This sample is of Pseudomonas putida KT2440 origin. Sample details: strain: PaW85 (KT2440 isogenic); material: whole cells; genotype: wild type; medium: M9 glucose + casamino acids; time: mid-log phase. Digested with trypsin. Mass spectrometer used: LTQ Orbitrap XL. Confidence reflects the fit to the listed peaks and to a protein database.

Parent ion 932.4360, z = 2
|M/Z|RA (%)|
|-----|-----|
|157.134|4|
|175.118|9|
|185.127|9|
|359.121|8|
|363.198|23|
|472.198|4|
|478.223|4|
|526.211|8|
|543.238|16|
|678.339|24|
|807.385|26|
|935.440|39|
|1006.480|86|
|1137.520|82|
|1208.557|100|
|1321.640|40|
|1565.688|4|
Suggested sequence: ALNDELAMAQESLDTSR (prob. 90%)
Mods: none
Formula: C75H126N22O31S
Monoisotopic mass: 1862.8680 Da
Cleavages seen: 12 of 16
Protein match: Motility protein fimV (fimV, Q88LE1)
Position in protein: 281-297
Stretches of unproven order: A1-L2, D4-E5, S12-L13, T15-S16
Peak identities: 1208.557 y11 | 1006.480 y9 | 1137.520 y10 | 1321.640 y12 | 935.440 y8 | 807.385 y7 | 678.339 y6 | 363.198 y3 | 543.238 b5 | 175.118 y1 | 185.127 b2 | 526.211 b5-NH3 | 359.121 internal NDE | 157.134 a2 | 478.223 y4 | 1565.688 y14